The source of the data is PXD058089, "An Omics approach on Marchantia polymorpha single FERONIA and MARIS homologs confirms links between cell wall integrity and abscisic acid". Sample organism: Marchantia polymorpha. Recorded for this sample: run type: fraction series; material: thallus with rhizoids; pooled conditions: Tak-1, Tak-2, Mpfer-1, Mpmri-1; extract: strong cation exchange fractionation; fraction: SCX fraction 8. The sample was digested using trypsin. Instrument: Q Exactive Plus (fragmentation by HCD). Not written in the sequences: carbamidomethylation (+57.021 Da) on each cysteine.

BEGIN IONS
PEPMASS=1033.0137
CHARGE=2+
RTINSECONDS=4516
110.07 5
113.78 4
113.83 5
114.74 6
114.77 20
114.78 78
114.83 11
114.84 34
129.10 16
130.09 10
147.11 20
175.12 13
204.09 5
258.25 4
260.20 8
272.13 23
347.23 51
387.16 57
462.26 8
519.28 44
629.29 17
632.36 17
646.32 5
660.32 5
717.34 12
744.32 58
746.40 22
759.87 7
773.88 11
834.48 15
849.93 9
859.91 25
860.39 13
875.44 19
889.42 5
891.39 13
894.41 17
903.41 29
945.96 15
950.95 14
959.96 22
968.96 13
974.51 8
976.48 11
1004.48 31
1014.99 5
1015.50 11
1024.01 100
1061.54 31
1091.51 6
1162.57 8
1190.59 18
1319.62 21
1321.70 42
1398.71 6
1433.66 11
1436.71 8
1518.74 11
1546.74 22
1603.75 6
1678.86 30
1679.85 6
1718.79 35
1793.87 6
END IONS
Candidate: RDDGGKDFISVENIGDSIK
How sure: 99%
Modified residues: none; Theoretical neutral mass: 2064.0124 Da; Precursor mass error: +0.2 ppm; Share of listed intensity explained: 76%; Bond coverage: 15 of 18; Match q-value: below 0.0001
Identified fragments: y1-H2O = 129.10, y1-NH3 = 130.09, y1 = 147.11, y2 = 260.20, b2 = 272.13, y3 = 347.23, b3 = 387.16, y4 = 462.26, y5 = 519.28, b6 = 629.29, y6 = 632.36, b12++ = 660.32, b13++ = 717.34, b7 = 744.32, y7 = 746.40, b14++ = 773.88, b16++ = 859.91, y8 = 875.44, b8 = 891.39, b17-H2O++ = 894.41, b17++ = 903.41, y18-H2O++ = 945.96, b18-H2O++ = 950.95, b18++ = 959.96, y9 = 974.51, a9 = 976.48, b9 = 1004.48, parent-H2O++ = 1024.01, y10 = 1061.54, b10 = 1091.51, b11 = 1190.59, b12 = 1319.62, y12 = 1321.70, b13 = 1433.66, y13 = 1436.71, a14 = 1518.74, b14 = 1546.74, b15 = 1603.75, y16 = 1678.86, b16 = 1718.79, y17 = 1793.87